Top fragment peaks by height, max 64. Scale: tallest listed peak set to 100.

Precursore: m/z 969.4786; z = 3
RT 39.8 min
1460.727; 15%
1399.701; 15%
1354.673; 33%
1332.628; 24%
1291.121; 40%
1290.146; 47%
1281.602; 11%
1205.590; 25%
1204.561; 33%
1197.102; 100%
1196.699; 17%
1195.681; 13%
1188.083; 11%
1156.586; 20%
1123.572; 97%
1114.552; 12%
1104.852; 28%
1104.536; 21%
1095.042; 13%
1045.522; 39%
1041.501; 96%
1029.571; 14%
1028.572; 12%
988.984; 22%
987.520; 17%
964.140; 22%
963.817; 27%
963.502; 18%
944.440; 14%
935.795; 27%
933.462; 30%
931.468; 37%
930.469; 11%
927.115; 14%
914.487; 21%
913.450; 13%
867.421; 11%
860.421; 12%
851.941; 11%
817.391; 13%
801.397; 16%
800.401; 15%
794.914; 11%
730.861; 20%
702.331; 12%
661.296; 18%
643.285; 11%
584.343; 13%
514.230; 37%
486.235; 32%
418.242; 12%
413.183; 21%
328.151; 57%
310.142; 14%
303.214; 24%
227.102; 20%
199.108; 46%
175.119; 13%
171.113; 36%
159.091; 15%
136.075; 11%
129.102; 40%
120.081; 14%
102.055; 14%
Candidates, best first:
1. TPEWFGVIDSWKKQYPFSYEDRK | almost certain, 99%
Modified residues: none
Molecular formula: C138H192N32O38
Theoretical neutral mass: 2905.4075 Da
Error: +2.2 ppm
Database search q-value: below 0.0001
Protein: Acetolactate synthase (Amuc_1650, B2UM25)
Position in protein: 360-382
Organism: Akkermansia muciniphila
Peak assignments: imm. E (102.055), imm. F (120.081), y1-H2O (129.102), imm. Y (136.075), imm. W (159.091), a2 (171.113), b2 (199.108), PE internal (227.102), y2 (303.214), b3-H2O (310.142), b3 (328.151), PEW internal (413.183), y3 (418.242), a4 (486.235), b4 (514.230), b5-H2O (643.285), b5 (661.296), y11++ (730.861), y12++ (794.914), b7 (817.391), b14++ (851.941), b8 (930.469), y14++ (931.468), b15++ (933.462), y22+++ (935.795), y7 (944.440), p-NH3+++ (963.817), y15++ (988.984), y8 (1041.501), y16++ (1045.522), y17++ (1095.042), y18-H2O++ (1114.552), y18++ (1123.572), y19-H2O++ (1188.083), y19++ (1197.102), y9 (1204.561), y20-NH3++ (1281.602), y20++ (1290.146), y10 (1332.628), y21++ (1354.673), y11 (1460.727)

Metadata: Origin (species): Akkermansia muciniphila ATCC BAA-835. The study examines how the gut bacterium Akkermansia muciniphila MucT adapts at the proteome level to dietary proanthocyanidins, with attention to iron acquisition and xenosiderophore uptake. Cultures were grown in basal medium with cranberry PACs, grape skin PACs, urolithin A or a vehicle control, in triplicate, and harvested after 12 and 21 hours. Sample conditions: strain: MucT (ATCC BAA-835); material: cells; medium: basal medium; treatment: vehicle control; time: 21 h. Enzyme: trypsin. The spectra come from Orbitrap Exploris 480, and fragmentation was by HCD.